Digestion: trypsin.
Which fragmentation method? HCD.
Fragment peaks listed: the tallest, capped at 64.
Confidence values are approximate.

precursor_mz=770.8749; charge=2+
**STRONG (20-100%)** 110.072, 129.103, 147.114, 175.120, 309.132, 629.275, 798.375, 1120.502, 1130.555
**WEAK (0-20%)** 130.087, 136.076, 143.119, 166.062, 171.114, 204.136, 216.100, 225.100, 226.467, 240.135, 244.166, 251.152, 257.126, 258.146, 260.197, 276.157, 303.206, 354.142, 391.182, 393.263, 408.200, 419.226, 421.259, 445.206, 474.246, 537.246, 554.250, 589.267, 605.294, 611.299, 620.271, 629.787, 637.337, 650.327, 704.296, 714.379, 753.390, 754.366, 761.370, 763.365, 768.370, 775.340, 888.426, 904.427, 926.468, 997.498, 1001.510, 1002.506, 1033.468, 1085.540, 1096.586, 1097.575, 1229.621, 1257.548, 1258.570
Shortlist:
#1 GIIHSEMPAGEGSQK (prob. 99%)
Chemical formula: C64H105N19O23S
Precursor mass error: +0.1 ppm
Share of listed intensity explained: 47%
Bond coverage: 9 of 14
Order not fixed by the main ion series: G1-I2, P8-A9, G10-E11, G12-Q14
Peak annotations:
110.072  immonium H
129.103  y1-H2O
130.087  y1-NH3
143.119  a2
147.114  y1
171.114  b2
258.146  y2-NH3
354.142  internal-HSE
393.263  a4
419.226  y4
421.259  b4
605.294  y6
620.271  y12-H2O(2+)
629.275  y12(2+)
637.337  b6
768.370  b7
904.427  y9
1033.468  y10
1120.502  y11
1257.548  y12